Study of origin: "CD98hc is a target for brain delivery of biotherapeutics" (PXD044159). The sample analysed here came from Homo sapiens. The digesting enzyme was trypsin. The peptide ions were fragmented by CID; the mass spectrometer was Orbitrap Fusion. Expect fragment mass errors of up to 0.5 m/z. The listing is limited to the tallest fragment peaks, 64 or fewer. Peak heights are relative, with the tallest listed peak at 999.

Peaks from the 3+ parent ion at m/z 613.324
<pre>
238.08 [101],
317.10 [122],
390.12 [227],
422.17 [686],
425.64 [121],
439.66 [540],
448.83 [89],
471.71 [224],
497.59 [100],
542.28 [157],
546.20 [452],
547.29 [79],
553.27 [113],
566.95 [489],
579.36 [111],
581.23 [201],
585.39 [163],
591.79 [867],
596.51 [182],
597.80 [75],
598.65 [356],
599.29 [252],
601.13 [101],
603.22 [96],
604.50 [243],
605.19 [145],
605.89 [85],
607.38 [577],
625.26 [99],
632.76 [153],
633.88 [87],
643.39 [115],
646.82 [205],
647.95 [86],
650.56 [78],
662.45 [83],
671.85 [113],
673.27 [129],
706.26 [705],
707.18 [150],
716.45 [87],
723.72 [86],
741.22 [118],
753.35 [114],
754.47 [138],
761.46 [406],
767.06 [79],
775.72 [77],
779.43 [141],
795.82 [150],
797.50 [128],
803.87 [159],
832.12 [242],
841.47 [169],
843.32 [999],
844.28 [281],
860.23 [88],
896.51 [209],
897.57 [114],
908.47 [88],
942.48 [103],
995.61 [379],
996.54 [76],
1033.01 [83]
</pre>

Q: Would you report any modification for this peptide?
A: Yes, it has a TMT 6/10/11-plex tag on the N-terminus and carbamidomethylation on C11.

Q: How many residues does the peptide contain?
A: 17 residues.

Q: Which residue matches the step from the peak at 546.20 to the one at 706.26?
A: The distance between the peaks is 160.06, which fits the residue mass of cysteine (C) with carbamidomethylation, 160.03.

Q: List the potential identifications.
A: [TMT6plex]-SPGAGPTVVHC[Carbamidomethyl]SAGVGR [0.99]

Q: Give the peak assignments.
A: 317.10 [b1], 422.17 [y8^2], 439.66 [b8-H2O^2], 448.83 [b8^2], 471.71 [y9^2], 542.28 [b4], 546.20 [y6], 547.29 [y6+i], 566.95 [b10^2], 599.29 [b5], 607.38 [precursor-H2O^3], 646.82 [b11^2], 706.26 [y7], 707.18 [y7+i], 754.47 [b14^2], 761.46 [y16^2], 779.43 [b7-H2O], 797.50 [b7], 803.87 [b15^2], 843.32 [y8], 844.28 [y8+i], 896.51 [b8], 897.57 [b8+i], 942.48 [y9], 995.61 [b9], 996.54 [b9+i]